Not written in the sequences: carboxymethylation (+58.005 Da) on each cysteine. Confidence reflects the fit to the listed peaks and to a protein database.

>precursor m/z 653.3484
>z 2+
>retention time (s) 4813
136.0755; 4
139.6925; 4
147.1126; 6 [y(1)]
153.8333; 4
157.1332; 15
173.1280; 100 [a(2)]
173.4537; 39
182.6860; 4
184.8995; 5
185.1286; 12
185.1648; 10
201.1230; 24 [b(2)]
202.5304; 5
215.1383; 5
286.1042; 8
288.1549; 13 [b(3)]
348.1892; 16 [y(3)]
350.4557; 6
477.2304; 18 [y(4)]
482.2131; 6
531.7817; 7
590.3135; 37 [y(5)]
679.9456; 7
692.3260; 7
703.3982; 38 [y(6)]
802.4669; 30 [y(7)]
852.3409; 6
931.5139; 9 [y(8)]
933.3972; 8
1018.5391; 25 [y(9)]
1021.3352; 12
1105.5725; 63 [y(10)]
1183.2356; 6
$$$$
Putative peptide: SLSSEVILENSK
Conf.: 99%
PTMs: none | Share of listed intensity explained: 67% | Bond coverage: 9 of 11 | Organism: Mus musculus | Observed mass: 1304.682 Da

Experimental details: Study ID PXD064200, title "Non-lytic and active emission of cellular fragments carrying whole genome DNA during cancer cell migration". Organism of origin: Mus musculus. EV proteins from 200 ml conditioned medium; 20 µg in-gel stacking, DTT reduction, alkylation, trypsin; C18 nanoLC 3 h gradient; Orbitrap Fusion DDA, MS1 120k, HCD 15k, top speed. The protease used was trypsin. Acquisition was done on Orbitrap Fusion.